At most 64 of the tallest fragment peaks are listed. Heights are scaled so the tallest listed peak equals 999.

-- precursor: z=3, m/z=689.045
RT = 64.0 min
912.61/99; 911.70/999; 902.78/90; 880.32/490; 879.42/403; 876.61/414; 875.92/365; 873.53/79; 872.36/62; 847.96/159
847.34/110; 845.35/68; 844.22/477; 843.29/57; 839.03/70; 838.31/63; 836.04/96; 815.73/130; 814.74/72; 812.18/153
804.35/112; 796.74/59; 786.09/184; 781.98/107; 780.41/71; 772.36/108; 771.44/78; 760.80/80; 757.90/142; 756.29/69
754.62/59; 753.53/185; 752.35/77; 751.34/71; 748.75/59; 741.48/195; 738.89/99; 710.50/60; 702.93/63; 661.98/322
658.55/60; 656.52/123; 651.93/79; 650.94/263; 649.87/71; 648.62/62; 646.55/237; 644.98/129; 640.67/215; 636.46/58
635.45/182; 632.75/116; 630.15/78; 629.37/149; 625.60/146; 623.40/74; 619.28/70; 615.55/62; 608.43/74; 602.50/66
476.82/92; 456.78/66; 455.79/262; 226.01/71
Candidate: DKAGSGM[Oxidation]ILSRFVSPRSIK (confidence 0.90)
Mods: oxidation on M7
Calculated monoisotopic mass: 2064.1150 Da
Explained intensity: 23%
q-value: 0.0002
Protein: Probable delta-1-pyrroline-5-carboxylate dehydrogenase (SPBC24C6.04, O74766)
Position in protein: 515-533
Precursor neutral mass: 2064.113 Da
Order not shown by the fragments: G6-P15, R16-K19
Fragment assignments:
- 640.67: b12²⁺ or b18³⁺
- 650.94: y18³⁺
- 781.98: b15²⁺
- 804.35: y14²⁺
- 847.96: y15²⁺
- 875.92: y16²⁺
- 911.70: y17²⁺

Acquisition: The sample comes from Schizosaccharomyces pombe OY26. The study compares proteases alternative to trypsin (elastase, AspN, GluC, chymotrypsin, proteinase K), alone or in sequential digestion with trypsin, for protein identification and sequence coverage in fission yeast whole cell lysates. The runs deposited here are replicate digests of one lysate with AspN or GluC. The sample: strain: oy26; material: whole cell lysate; extract: in-gel digest with AspN. enzyme=Asp-N. Spectra were acquired by CID fragmentation; the instrument was LTQ Orbitrap Elite. Expect fragment mass errors of up to 0.5 m/z.